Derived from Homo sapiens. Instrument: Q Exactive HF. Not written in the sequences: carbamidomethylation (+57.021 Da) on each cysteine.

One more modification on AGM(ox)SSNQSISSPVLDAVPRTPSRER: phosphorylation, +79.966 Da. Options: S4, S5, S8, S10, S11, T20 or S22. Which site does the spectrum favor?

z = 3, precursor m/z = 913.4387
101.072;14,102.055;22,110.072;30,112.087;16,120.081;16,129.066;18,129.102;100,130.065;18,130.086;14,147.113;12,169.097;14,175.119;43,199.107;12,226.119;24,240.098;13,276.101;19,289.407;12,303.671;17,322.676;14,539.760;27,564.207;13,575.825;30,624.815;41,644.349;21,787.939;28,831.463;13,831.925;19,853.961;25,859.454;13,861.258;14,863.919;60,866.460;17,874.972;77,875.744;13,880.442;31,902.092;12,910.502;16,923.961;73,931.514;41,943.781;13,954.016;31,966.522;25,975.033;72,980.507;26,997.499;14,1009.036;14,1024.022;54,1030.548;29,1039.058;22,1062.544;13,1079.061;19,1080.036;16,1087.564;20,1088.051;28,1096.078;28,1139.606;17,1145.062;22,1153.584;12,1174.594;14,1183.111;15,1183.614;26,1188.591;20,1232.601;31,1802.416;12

The ion evidence from y5²⁺ at 322.676 and y5 at 644.349 matches a modified T20 and not a modification on S22. For y8²⁺ at 539.760 and y10²⁺ at 624.815, T20 gives a match and placement on S11 gives none. T20, not S10, is consistent with y8²⁺ at 539.760, y10²⁺ at 624.815 and y15²⁺ at 880.442. T20 bears the modification, and the peptide is AGM(ox)SSNQSISSPVLDAVPRT(ph)PSRER.

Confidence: near certain
Peaks accounted for: y1 = 175.119 | y5 = 644.349 | y5²⁺ = 322.676 | y8²⁺ = 539.760 | y10²⁺ = 624.815 | y15²⁺ = 880.442 | y16²⁺ = 923.961 | y17²⁺ = 980.507 | y18²⁺ = 1024.022 | y19²⁺ = 1088.051 | y20²⁺ = 1145.062 | y21²⁺ = 1188.591 | b2 = 129.066 | b3 = 276.101 | b6 = 564.207 | y10-H3PO4²⁺ = 575.825 | y14-H3PO4²⁺ = 787.939 | y15-H3PO4²⁺ = 831.463 | y16-H3PO4²⁺ = 874.972 | y17-H3PO4²⁺ = 931.514 | y18-H3PO4²⁺ = 975.033 | y19-H3PO4²⁺ = 1039.058 | y20-H3PO4²⁺ = 1096.078 | y21-H3PO4²⁺ = 1139.606 | y22-H3PO4²⁺ = 1183.111 | a2 = 101.072 | imm E = 102.055 | imm R-NH3 = 112.087 | y22-H3PO4²⁺+i = 1183.614